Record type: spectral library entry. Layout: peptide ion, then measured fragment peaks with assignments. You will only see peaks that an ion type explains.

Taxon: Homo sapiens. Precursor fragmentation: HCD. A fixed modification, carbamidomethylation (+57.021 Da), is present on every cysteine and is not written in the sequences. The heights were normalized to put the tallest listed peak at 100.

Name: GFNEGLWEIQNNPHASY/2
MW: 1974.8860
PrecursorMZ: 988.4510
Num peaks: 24
136.076 10 imm(Y)
159.092 10 imm(W)
177.102 9 a(2)
235.121 33 internal PH
244.093 25 internal NE
301.113 17 internal NEG
306.157 8 internal PHA
316.129 10 internal WE
319.141 18 b(3)
477.207 18 y(4)
556.249 8 y(5)-H2O
574.262 79 y(5)
601.264 20 b(6)-NH3
618.290 10 b(6)
802.347 31 y(7)
804.373 8 b(7)
845.399 100 b(15)-H2O^2
912.404 20 y(8)-H2O
913.384 24 y(8)-NH3
930.407 23 y(8)
1043.494 39 y(9)
1172.535 42 y(10)
1358.613 70 y(11)
1528.719 17 y(13)
Assignment confidence: confident, 99%

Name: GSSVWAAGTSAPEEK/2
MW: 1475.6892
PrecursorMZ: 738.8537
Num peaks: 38
129.103 6 y(1)-H2O
147.113 3 y(1)
159.092 19 imm(W)
199.108 6 internal PE-CO
214.083 20 b(3)-H2O
227.103 11 internal PE
230.130 5 internal WA-CO
232.094 3 b(3)
258.124 6 internal WA
258.147 14 y(2)-H2O
276.157 20 y(2)
286.156 6 internal VW
313.153 18 b(4)-H2O
329.162 3 internal WAA
356.147 19 internal PEE
387.189 7 y(3)-H2O
444.230 3 internal SVWA
484.243 10 y(4)-H2O
489.250 3 a(5)
499.232 5 b(5)-H2O
502.253 100 y(4)
517.243 7 b(5)
555.280 4 y(5)-H2O
570.267 4 b(6)-H2O
573.291 16 y(5)
588.280 6 b(6)
641.309 3 b(7)-H2O
659.317 5 b(7)
660.323 15 y(6)
761.371 9 y(7)
800.382 10 y(8)-H2O
818.393 39 y(8)
871.419 10 y(9)-H2O
889.430 38 y(9)
942.457 8 y(10)-H2O
960.468 32 y(10)
1128.539 5 y(11)-H2O
1146.548 20 y(11)
Assignment confidence: confident, 99%

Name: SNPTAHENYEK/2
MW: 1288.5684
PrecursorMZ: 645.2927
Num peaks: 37
102.055 12 imm(E)
110.072 12 imm(H)
129.103 19 y(1)-H2O
130.087 7 y(1)-NH3
136.076 3 imm(Y)
147.113 14 y(1)
171.113 6 internal PT-CO
174.088 6 a(2)
181.097 4 internal PT-H2O
185.056 11 b(2)-NH3
199.108 7 internal PT
202.082 32 b(2)
258.145 4 y(2)-H2O
267.108 4 internal HE
276.155 5 y(2)
382.172 3 b(4)-H2O
439.218 3 y(3)
445.703 5 y(7)^2
496.229 6 y(8)^2
535.751 7 y(9)-H2O^2
536.247 10 internal PTAHE
544.755 100 y(9)^2
553.264 6 y(4)
593.266 3 y(10)-NH3^2
601.776 5 y(10)^2
636.286 3 p-H2O^2
636.778 9 p-NH3^2
650.289 3 internal PTAHEN
682.306 9 y(5)
819.363 23 y(6)
890.400 21 y(7)
991.448 14 y(8)
1014.425 3 b(9)
1070.491 4 y(9)-H2O
1071.480 3 y(9)-NH3
1088.501 37 y(9)
1143.466 4 b(10)
Assignment confidence: confident, 99%

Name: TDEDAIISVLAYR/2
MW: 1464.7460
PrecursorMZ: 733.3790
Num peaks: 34
102.055 8 imm(E)
175.119 12 y(1)
183.113 8 internal IS-H2O
187.071 6 internal DA
189.087 14 a(2)
199.071 6 b(2)-H2O
201.123 17 internal IS
217.082 34 b(2)
227.066 3 internal DE-H2O
245.076 12 internal DE
300.155 6 internal DAI
316.114 12 internal EDA
328.113 3 b(3)-H2O
338.181 5 y(2)
346.123 12 b(3)
360.103 8 internal DED
409.220 10 y(3)
429.200 5 internal EDAI
431.140 9 internal DEDA
443.141 8 b(4)-H2O
461.150 13 b(4)
514.178 13 b(5)-H2O
522.302 14 y(4)
532.188 28 b(5)
617.276 3 a(6)
621.368 13 y(5)
627.257 6 b(6)-H2O
645.273 10 b(6)
708.403 58 y(6)
821.487 100 y(7)
934.571 48 y(8)
1005.605 16 y(9)
1120.634 18 y(10)
1249.686 9 y(11)
Assignment confidence: confident, 99%